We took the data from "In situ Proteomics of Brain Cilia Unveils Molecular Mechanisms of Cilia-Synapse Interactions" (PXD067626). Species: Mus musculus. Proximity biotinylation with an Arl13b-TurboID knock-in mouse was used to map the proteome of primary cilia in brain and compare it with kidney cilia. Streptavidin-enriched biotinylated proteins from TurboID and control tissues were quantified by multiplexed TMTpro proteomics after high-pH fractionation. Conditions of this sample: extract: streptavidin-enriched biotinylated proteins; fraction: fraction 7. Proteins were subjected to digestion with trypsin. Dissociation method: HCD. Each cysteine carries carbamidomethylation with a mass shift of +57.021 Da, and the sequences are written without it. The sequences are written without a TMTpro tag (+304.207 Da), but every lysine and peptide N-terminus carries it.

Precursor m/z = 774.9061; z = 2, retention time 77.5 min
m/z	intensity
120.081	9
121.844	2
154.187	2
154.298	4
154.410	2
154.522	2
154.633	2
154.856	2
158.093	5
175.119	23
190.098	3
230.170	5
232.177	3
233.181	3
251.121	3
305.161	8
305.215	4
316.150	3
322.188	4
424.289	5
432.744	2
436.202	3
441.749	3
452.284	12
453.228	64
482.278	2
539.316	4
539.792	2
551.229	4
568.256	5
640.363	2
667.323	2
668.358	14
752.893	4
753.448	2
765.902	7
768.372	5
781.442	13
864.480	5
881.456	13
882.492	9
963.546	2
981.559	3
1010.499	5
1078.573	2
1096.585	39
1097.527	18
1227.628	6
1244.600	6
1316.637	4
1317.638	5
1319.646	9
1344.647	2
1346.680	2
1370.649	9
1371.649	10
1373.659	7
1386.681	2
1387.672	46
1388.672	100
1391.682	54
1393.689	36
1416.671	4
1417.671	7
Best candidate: FSELTVDMFR
Estimated probability: 99%
Molecular formula: C64[13C]7H110N14[15N]2O20S | Error: -0.1 ppm | Explained intensity: 46% | From protein: Protein SCAI (Scai, Q8C8N2) | Protein's organism: Mus musculus | Observed mass: 1547.798 Da
Labelled peaks: y1 at 175.119, y2 at 322.188, y3 at 453.228, y4 at 568.256, y5 at 667.323, y6 at 768.372, y7 at 881.456, y8 at 1010.499, y9 at 1097.527, b1 at 452.284, b2 at 539.316, b3 at 668.358, b4 at 781.442, b5 at 882.492, b6 at 981.559, b7 at 1096.585, b8 at 1227.628, y1-NH3 at 158.093, y2-NH3 at 305.161, y3-NH3 at 436.202, y4-NH3 at 551.229, b5-H2O at 864.480, b6-H2O at 963.546, b7-H2O at 1078.573, a1 at 424.289, a3 at 640.363, a4 at 753.448, prec-H2O(2+) at 765.902, internal-TVD at 316.150, imm(F) at 120.081, intact tag at 305.215